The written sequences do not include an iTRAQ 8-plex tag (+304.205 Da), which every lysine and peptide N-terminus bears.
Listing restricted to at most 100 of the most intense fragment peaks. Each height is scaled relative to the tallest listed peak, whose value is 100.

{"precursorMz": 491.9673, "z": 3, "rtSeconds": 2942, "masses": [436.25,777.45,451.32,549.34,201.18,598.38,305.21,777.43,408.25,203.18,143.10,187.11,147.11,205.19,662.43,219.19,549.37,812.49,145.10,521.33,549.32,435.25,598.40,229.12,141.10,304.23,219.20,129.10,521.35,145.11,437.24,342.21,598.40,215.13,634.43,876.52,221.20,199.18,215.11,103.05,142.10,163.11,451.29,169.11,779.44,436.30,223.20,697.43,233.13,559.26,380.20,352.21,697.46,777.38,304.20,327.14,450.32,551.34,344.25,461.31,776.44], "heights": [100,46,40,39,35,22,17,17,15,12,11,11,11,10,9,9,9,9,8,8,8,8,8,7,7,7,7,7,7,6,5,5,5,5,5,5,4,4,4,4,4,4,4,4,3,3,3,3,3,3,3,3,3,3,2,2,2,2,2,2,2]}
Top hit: MLIDVFK (confidence 0.99)
Theoretical neutral mass: 1472.8886 Da
Share of listed intensity explained: 53%
Cleavages seen: 6 of 6
Source protein: UTP--glucose-1-phosphate uridylyltransferase (TEU_03880, A0A097QSW9)
Precursor neutral mass: 1472.880 Da
Interpreted peaks: ID internal = 229.12 | intact tag = 305.21 | LID internal = 342.21 | a1 = 408.25 | b1 = 436.25 | y1 = 451.32 | a2 = 521.35 | b2 = 549.34 | y2 = 598.38 | a3 = 634.43 | b3 = 662.43 | y3 = 697.46 | b4 = 777.45 | y4 = 812.49 | b5 = 876.52

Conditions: The sample derives from Thermococcus eurythermalis. Recorded for this sample: strain: A501; material: cells; medium: Thermococcales rich medium; time: mid-exponential phase; mixed conditions: pH 4, pH 7 (control), pH 9; genome: CP008887-CP008888. The proteins underwent trypsin digestion. Acquisition was done on TripleTOF 5600.